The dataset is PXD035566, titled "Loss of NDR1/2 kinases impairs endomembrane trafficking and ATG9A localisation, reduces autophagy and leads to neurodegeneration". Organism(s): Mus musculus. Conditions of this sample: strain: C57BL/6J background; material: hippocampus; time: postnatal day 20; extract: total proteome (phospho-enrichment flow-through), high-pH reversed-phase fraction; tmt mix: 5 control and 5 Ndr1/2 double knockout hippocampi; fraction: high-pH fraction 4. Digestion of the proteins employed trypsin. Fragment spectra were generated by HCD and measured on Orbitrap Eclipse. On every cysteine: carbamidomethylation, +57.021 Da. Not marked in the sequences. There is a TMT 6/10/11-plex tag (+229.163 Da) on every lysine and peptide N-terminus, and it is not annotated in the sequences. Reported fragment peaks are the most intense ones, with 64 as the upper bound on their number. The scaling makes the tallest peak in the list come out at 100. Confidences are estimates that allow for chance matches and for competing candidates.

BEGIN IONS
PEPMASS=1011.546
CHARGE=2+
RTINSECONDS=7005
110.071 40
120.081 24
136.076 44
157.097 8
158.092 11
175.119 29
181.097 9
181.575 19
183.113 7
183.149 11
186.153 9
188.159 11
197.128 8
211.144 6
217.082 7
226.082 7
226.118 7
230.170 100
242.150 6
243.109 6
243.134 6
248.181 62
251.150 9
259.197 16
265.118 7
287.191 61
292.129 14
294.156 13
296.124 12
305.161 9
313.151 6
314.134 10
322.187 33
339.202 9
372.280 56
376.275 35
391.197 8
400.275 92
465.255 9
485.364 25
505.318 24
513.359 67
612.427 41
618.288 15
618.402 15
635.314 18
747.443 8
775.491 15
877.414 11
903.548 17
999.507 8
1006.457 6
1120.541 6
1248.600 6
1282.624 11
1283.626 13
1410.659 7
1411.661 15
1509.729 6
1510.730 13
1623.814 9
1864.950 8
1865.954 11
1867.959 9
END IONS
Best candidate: GLIVYQLENQPSEFR
P(correct): 99%
Mods: only the fixed ones | Chemical formula: C89[13C]4H145N22[15N]O27 | Explained intensity: 64% | Bond coverage: 11 of 14 | Measured neutral mass: 2021.077 Da | Order not fixed by the main ion series: N9-Q10, P11-E13
Peaks accounted for:
y1 175.119
y2 322.187
y5 635.314
y7 877.414
y8 1006.457
y11 1410.659
y12 1509.729
b1 287.191
b2 400.275
b3 513.359
b4 612.427
b5 775.491
b6 903.548
y1-NH3 158.092
y2-NH3 305.161
y5-NH3 618.288
a1 259.197
a2 372.280
a3 485.364
SE internal 217.082
QP internal 226.118
QL internal 242.150
NQ internal 243.109
LE internal 243.134
YQ internal 292.129
PSE-H2O internal 296.124
QPS internal 313.151
PSE internal 314.134
VYQ internal 391.197
imm(F) 120.081
imm(Y) 136.076
cleaved tag 230.170